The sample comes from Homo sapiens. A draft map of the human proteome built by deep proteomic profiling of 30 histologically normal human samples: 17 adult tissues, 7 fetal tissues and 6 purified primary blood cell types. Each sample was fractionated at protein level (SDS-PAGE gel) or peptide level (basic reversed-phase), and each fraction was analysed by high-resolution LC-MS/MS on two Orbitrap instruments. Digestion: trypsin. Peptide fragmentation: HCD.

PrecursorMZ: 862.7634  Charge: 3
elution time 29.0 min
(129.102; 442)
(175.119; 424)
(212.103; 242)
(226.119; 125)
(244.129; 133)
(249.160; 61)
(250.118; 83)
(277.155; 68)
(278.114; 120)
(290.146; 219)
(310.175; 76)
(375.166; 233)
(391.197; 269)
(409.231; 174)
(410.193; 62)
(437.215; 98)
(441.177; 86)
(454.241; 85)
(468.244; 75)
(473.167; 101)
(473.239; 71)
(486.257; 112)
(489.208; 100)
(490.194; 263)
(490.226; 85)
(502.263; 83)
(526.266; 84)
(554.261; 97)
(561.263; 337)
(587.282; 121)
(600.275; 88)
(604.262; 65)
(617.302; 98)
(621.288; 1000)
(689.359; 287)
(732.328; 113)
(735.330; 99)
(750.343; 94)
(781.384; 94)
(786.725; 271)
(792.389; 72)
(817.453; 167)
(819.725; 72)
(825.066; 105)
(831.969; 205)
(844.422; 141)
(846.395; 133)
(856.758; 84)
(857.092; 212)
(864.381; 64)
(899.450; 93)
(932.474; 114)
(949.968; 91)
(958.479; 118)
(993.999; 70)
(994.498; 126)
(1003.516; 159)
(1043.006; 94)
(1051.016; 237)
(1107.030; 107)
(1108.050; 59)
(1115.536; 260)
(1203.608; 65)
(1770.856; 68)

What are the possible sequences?
LDKENALDRAEQAEADKKAAEDR
Assignment confidence: 99%
Close rivals: none

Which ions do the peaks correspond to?
- 175.12: y1+
- 290.15: y2+
- 409.23: y7++
- 468.24: b4-H2O+
- 486.26: b4+
- 490.23: y4+
- 502.26: y9++
- 561.26: y5+
- 689.36: y6+
- 786.73: y21+++
- 792.39: b14++
- 817.45: y7+
- 825.07: y22+++
- 844.42: y15++
- 856.76: p-H2O+++
- 857.09: p-NH3+++
- 899.45: b8+
- 932.47: y8+
- 949.97: y17-NH3++
- 958.48: y17++
- 994.00: y18++
- 994.50: y18++ iso1
- 1003.52: y9+
- 1051.02: y19++
- 1107.03: y20-NH3++
- 1115.54: y20++
- 1203.61: y11+